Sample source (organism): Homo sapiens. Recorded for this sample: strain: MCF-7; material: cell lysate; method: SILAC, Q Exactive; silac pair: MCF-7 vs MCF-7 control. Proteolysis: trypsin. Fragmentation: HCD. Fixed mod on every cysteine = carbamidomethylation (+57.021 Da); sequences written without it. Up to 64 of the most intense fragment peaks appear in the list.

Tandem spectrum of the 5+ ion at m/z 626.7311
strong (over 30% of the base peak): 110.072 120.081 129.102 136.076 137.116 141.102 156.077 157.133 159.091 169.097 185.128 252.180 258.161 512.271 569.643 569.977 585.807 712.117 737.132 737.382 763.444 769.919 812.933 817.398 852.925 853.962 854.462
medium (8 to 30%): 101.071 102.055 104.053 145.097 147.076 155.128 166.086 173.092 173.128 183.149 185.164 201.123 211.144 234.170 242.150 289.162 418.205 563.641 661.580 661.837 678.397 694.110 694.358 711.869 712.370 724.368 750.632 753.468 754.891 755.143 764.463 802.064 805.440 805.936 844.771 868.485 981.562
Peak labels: y2 +NR = 289.162, y3 +E = 418.205, y12²⁺ = 724.368, y14²⁺ +AD = 817.398, y15²⁺ +A = 852.925, y21³⁺ = 802.064, y22³⁺ +K = 844.771, b2 +LA = 185.128, a2 = 157.133, Imm-Q = 101.071, Imm-E = 102.055, Imm-M = 104.053
Candidates:
* LATALQKLEEAEKAADESERGMKVIENR	fairly confident, 90%
Mass error: +1.8 ppm
Share of listed intensity explained: 16%
Precursor neutral mass: 3128.619 Da
Residues whose order the peaks leave open: L1-A2, T3-Q6, L8-K13, A15-D16, E17-I25, N27-R28